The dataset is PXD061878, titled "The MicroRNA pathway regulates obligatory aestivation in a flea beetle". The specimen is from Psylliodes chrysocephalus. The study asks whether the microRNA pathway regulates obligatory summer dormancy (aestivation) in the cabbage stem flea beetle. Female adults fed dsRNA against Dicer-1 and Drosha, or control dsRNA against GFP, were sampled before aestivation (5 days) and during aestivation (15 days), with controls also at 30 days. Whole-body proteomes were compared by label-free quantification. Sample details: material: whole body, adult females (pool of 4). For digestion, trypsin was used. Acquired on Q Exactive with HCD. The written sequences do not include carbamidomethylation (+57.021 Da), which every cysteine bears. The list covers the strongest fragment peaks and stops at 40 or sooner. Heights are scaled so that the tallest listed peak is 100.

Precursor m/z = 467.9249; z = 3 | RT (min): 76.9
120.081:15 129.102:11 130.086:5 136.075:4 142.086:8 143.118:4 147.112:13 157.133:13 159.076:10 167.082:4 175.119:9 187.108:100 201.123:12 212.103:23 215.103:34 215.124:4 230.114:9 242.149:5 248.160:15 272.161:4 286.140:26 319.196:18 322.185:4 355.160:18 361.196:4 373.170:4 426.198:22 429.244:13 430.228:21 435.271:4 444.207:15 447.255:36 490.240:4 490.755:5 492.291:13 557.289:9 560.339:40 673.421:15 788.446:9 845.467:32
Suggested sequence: DVASALGDLIQATK
Conf.: 99%
Could also be: none
Formula: C60H104N16O22
Backbone bonds with an ion: 12 of 13
Species: Psylliodes chrysocephalus
Measured neutral mass: 1400.753 Da
Peak identities: 129.102 y1-H2O, 130.086 y1-NH3, 147.112 y1, 159.076 int(AS), 187.108 a2, 212.103 int(ASA-H2O), 215.103 b2, 215.124 y4-H2O²⁺, 230.114 int(ASA), 242.149 int(IQ), 248.160 y2, 272.161 y5-NH3²⁺, 286.140 b3, 319.196 y3, 355.160 b4-H2O, 373.170 b4, 426.198 b5-H2O, 429.244 y4-H2O, 430.228 y4-NH3, 444.207 b5, 447.255 y4, 557.289 b6, 560.339 y5, 673.421 y6, 788.446 y7, 845.467 y8